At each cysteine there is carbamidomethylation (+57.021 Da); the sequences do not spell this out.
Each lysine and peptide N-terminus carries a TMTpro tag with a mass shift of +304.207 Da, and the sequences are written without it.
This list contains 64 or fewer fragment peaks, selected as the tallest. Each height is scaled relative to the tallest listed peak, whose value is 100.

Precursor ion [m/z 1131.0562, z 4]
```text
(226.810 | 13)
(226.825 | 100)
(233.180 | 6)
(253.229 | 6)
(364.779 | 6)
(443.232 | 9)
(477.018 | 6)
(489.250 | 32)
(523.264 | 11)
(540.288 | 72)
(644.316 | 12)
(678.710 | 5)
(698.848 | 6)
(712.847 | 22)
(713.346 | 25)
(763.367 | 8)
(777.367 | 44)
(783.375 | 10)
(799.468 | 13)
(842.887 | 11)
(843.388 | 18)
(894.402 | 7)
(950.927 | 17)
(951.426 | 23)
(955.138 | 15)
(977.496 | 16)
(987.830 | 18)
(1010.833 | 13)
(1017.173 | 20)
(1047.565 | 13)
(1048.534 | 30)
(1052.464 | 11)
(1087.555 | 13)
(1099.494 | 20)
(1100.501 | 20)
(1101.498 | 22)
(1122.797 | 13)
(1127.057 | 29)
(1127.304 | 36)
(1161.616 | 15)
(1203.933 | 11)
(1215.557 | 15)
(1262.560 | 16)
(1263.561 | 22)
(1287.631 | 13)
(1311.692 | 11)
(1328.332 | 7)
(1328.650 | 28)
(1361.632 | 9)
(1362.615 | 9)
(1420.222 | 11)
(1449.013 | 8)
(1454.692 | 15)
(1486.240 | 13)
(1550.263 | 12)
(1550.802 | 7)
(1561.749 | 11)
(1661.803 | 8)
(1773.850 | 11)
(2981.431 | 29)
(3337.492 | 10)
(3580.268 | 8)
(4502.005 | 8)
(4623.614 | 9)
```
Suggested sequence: TREGNDFYHEMTDSNVIDKVSLVYGQMNEPPGNR
Posterior probability: 90%
Calculated monoisotopic mass: 4520.1986 Da
Mass error: -0.6 ppm
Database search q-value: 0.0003
Neutral mass: 4520.196 Da
Stretches of unproven order: T1-D6, F7-Y8, T12-D13, S14-V20, S21-L22, G25-M27, N28-E29, P31-R34
Matched peaks: y4 (443.232); b6(2+) (489.250); y5-NH3 (523.264); y5 (540.288); b8(2+) (644.316); b9(2+) (712.847); b9(2+) isotope (713.346); b10(2+) (777.367); y7 (783.375); b11(2+) (842.887); b11(2+) isotope (843.388); b13(2+) (950.927); b13(2+) isotope (951.426); b6 (977.496); y10 (1099.494); y10 isotope (1100.501); y10 2nd isotope (1101.498); y11 (1262.560); y11 isotope (1263.561); b8 (1287.631); y12 (1361.632); y14 (1561.749)

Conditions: Protease used: trypsin. The instrument in this experiment was Orbitrap Fusion Lumos.